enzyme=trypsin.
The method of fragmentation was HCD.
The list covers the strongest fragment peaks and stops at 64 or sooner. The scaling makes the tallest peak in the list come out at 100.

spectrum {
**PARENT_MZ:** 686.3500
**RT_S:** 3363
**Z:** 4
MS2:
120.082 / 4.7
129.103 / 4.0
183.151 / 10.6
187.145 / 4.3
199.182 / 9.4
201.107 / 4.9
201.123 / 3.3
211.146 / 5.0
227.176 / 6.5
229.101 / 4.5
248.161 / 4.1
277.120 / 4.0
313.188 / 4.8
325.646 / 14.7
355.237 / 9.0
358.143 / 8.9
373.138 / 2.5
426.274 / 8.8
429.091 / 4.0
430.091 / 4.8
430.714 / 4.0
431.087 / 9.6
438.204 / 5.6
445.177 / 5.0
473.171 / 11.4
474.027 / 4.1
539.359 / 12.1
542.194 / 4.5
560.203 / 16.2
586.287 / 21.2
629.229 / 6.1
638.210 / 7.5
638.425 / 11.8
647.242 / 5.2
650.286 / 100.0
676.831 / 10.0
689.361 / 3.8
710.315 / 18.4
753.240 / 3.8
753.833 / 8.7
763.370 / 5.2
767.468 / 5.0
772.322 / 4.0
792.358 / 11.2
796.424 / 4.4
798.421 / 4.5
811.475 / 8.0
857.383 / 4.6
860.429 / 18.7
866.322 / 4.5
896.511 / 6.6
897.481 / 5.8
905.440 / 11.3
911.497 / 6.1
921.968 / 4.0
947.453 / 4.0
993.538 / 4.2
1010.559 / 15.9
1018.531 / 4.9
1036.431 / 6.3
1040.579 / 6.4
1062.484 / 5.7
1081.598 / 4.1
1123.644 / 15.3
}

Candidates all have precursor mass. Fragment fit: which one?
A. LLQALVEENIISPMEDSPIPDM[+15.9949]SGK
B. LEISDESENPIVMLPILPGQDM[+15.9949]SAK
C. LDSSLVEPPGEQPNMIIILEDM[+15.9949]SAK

A, LLQALVEENIISPMEDSPIPDM[+15.9949]SGK.

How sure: 99%
What each peak is:
y1-H2O 129.103
PI-CO internal 183.151
a2 199.182
PM-CO internal 201.107
IS internal 201.123
PI internal 211.146
b2 227.176
PM internal 229.101
y5(2+) 277.120
LQA internal 313.188
y6(2+) 325.646
b3 355.237
PME internal 358.143
EEN internal 373.138
b4 426.274
y8(2+) 430.714
y4 438.204
SPME internal 445.177
PMED internal 473.171
b5 539.359
PMEDS internal 560.203
y6-CH4SO 586.287
b6 638.425
y6 650.286
y13(2+) 710.315
y14(2+) 753.833
y7 763.370
b7 767.468
y8-CH4SO 796.424
y8 860.429
b8 896.511
y9 947.453
b9-NH3 993.538
b9 1010.559
y10 1062.484
b10 1123.644
Probably co-isolated: LRVLEAETQILTDWQDK, charge 3, m/z 686.70; its peaks: y6 792.358, b7 811.475, y7 905.440, y8 1018.531, b9 1040.579